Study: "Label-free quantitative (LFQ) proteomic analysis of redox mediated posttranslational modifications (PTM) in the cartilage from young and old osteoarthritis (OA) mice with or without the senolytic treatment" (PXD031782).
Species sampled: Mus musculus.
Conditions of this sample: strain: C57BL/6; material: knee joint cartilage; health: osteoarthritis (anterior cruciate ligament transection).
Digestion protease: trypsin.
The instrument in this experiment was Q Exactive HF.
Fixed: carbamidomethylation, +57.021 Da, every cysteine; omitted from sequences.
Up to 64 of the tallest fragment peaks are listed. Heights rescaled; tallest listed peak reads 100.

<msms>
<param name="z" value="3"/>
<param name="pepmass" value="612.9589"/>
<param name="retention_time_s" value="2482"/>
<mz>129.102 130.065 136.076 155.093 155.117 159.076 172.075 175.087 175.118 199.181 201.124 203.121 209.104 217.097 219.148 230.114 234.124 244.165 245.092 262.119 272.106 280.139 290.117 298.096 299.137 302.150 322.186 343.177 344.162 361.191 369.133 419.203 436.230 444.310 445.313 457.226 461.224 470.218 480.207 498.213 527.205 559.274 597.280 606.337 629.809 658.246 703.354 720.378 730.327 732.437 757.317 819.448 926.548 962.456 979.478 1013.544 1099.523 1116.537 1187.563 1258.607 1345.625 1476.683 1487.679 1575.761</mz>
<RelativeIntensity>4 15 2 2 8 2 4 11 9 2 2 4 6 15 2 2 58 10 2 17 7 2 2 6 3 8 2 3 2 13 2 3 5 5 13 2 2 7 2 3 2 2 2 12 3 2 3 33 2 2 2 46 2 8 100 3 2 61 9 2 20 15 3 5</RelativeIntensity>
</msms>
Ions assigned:
y1	175.118
y2	322.186
y3	436.230
y5	606.337
y6	720.378
y7	819.448
y8	979.478
y9	1116.537
y10	1187.563
y11	1258.607
y11(2+)	629.809
y12	1345.625
y13	1476.683
y14	1575.761
b2	262.119
b3	361.191
y3-17	419.203
y6-17	703.354
y8-17	962.456
y9-17	1099.523
y13-17(2+)	730.327
b2-17	245.092
b3-18	343.177
b3-17	344.162
a2	234.124
int(SA)	159.076
int(AH)	209.104
int(SAA)	230.114
int(MSA-18)	272.106
int(AAH)	280.139
int(MSA)	290.117
int(HC)	298.096
int(AHC)	369.133
Top hit: NFVMSAAHCVNGLNFR 0.99
Calculated monoisotopic mass: 1835.8559 Da
Error: -0.6 ppm
Share of listed intensity explained: 76%
Backbone bonds with an ion: 13 of 15
From protein: Neutrophil elastase (Elane, Q3UP87)
Location: 62-77
Species: Mus musculus